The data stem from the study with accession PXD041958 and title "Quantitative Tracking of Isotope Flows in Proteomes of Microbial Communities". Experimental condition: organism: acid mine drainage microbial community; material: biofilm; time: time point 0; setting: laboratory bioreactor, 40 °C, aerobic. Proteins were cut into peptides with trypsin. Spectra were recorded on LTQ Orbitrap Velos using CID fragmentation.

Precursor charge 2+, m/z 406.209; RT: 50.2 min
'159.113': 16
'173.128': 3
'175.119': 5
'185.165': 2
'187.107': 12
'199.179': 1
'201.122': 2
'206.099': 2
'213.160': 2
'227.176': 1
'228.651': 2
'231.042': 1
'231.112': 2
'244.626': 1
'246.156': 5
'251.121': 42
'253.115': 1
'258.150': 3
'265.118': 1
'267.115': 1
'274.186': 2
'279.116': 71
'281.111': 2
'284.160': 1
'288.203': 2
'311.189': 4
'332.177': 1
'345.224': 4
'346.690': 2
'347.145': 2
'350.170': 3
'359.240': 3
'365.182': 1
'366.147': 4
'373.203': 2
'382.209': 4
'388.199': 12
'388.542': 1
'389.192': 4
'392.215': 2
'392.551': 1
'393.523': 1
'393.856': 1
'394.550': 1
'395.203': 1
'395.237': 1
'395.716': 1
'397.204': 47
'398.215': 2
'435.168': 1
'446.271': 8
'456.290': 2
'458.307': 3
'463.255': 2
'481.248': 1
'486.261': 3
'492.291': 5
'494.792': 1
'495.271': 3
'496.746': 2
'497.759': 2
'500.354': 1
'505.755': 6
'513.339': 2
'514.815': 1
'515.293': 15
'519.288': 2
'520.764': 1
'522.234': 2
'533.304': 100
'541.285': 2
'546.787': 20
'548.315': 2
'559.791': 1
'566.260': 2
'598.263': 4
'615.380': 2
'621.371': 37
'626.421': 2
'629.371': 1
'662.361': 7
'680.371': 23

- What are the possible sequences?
  MFSSLAR, very strong, 99%

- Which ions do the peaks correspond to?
  173.128 (int SL-CO); 175.119 (y1); 201.122 (int SL); 246.156 (y2); 251.121 (a2); 258.150 (y5-H2O²⁺); 279.116 (b2); 332.177 (y6-NH3²⁺); 359.240 (y3); 366.147 (b3); 397.204 (precursor-H2O²⁺); 435.168 (b4-H2O); 446.271 (y4); 515.293 (y5-H2O); 533.304 (y5); 566.260 (b5); 662.361 (y6-H2O); 680.371 (y6)

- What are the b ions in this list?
  b2, b3 and b5.

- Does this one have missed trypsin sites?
  No missed cleavages.